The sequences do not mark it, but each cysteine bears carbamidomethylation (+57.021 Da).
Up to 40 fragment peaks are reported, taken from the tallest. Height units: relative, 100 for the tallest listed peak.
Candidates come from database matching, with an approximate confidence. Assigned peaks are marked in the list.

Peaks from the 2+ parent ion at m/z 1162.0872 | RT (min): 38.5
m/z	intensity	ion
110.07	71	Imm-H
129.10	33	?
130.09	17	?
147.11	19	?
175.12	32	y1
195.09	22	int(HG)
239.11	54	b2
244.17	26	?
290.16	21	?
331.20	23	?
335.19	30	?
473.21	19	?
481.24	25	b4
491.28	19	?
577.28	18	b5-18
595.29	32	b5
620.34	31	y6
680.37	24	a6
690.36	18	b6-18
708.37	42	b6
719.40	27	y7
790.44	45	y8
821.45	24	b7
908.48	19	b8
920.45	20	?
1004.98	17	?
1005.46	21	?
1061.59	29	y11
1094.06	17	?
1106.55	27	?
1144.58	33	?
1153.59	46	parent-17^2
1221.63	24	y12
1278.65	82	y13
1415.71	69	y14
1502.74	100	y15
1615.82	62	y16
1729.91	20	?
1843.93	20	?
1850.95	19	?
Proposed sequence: HTLENLLSHGCSAIAVGTTSVR (high)
Modifications: only the fixed ones
Formula: C97H163N31O33S
Theoretical neutral mass: 2322.1750 Da
Matched intensity: 69%
Backbone bonds with an ion: 13 of 21
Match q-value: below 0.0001
Residues the ladder does not order: H1-T2, L3-E4, S12-I14, G17-V21

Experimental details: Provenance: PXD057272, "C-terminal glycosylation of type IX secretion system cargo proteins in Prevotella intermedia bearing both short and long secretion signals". The sample comes from Prevotella intermedia ATCC 25611 = DSM 20706. Cleavage enzyme: trypsin. Measured on Orbitrap Fusion Lumos.